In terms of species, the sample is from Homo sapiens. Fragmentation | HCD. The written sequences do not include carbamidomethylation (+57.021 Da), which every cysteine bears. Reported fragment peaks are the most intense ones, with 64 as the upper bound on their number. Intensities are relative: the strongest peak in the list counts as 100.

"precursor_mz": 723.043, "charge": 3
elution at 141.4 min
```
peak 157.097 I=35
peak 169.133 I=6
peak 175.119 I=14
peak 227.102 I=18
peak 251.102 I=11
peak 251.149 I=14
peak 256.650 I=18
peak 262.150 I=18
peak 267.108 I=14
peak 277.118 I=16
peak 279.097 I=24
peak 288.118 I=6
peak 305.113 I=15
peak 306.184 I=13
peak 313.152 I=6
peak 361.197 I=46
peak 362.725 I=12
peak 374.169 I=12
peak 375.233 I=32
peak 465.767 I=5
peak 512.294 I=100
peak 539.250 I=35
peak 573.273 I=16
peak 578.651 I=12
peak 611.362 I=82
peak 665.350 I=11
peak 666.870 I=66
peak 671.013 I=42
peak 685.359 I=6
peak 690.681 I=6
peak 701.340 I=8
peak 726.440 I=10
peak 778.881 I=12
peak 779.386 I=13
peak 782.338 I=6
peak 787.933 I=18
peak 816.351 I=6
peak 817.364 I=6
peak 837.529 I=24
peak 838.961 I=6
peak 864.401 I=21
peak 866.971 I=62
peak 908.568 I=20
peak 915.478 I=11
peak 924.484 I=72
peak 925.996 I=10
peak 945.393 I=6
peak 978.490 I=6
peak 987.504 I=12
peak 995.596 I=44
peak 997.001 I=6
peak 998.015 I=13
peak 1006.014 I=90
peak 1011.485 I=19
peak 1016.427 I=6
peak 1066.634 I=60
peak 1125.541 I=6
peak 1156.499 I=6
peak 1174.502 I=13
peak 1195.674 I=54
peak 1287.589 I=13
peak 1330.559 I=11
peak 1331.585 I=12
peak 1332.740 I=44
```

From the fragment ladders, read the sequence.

Precursor neutral mass is 2166.107 Da (m/z 723.043, charge state 3+).

y series, read from the C-terminus, beginning at water plus a proton (19.018):
y1 175.119: +156.101 = R
y2 262.150: +87.031 = S
y3 375.233: +113.083 = L/I
y4 512.294: +137.061 = H
y5 611.362: +99.068 = V
y7 837.529: +226.167 = a gap consistent with L/I + L/I
y8 908.568: +71.039 = A
y9 995.596: +87.028 = S
y10 1066.634: +71.038 = A
y11 1195.674: +129.040 = E
y12 1332.740: +137.066 = H
What is left from the last y ion to MH+: 834.37 = a stretch of undetermined residues

That gives (834.37 Da)HEASA(226.167 Da)VHLSR; these steps do not settle the rest. Leu and Ile weigh the same, so both are written L.

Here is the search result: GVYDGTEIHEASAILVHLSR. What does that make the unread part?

834.37: GVYDGTEI, 834.376 by calculation
226.167: IL, 226.168 by calculation
Whole peptide: calculated 2166.107 Da, measured 2166.107.

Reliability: high, 99%
Peak identities: 157.10 is b2, 175.12 is y1, 251.10 is internal YD-CO, 251.15 is internal IH, 256.65 is y4²⁺, 262.15 is y2, 267.11 is internal HE, 279.10 is internal YD, 288.12 is internal GTE, 306.18 is y5²⁺, 362.73 is y6²⁺, 375.23 is y3, 512.29 is y4, 611.36 is y5, 666.87 is y12²⁺, 671.01 is y18³⁺, 778.88 is b15²⁺, 779.39 is b15²⁺ 13C, 787.93 is y14²⁺, 817.36 is b8-H2O, 837.53 is y7, 866.97 is y16²⁺, 908.57 is y8, 915.48 is y17-H2O²⁺, 924.48 is y17²⁺, 995.60 is y9, 997.00 is b19²⁺, 1006.01 is y18²⁺, 1066.63 is y10, 1195.67 is y11, 1332.74 is y12